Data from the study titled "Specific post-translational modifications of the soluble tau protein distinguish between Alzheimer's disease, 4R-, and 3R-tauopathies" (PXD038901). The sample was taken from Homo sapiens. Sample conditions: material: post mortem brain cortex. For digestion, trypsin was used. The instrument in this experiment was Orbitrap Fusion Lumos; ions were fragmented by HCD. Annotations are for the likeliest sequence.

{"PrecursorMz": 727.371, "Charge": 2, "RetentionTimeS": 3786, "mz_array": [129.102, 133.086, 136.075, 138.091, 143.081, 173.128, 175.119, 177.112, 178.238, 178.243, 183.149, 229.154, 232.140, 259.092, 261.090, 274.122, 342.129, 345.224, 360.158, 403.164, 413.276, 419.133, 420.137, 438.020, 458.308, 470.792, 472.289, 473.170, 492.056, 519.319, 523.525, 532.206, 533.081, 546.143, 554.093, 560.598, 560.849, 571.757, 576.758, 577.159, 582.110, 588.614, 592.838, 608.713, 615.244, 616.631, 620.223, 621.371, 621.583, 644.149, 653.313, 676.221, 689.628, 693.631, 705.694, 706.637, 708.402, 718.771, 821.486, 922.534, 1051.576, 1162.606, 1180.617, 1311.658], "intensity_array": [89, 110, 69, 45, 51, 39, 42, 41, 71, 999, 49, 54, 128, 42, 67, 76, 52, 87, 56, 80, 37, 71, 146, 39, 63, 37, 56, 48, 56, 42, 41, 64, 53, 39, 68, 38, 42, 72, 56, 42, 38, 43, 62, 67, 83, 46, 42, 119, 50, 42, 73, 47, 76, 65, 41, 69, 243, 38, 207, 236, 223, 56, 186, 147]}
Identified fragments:
175.119	y1
232.140	y2
345.224	y3
458.308	y4
621.371	y5
708.402	y6
821.486	y7
922.534	y8
1051.576	y9
1180.617	y10
1311.658	y11
143.081	b1
274.122	b2
403.164	b3
532.206	b4
1162.606	y10-H2O
615.244	b5-H2O
136.075	imm. Y
Call: (carb)-VMEETLSYLLGR [85%] or none of these [15%]
Modifications: carbamylation on the N-terminus | Chemical formula: C63H104N16O21S | Monoisotopic mass: 1452.7283 Da | Backbone bonds with an ion: 11 of 11 | Protein match: Arginase-1 (ARG1, P05089) | Position in protein: 211-222 | Observed mass: 1452.727 Da | Residues the ladder does not order: none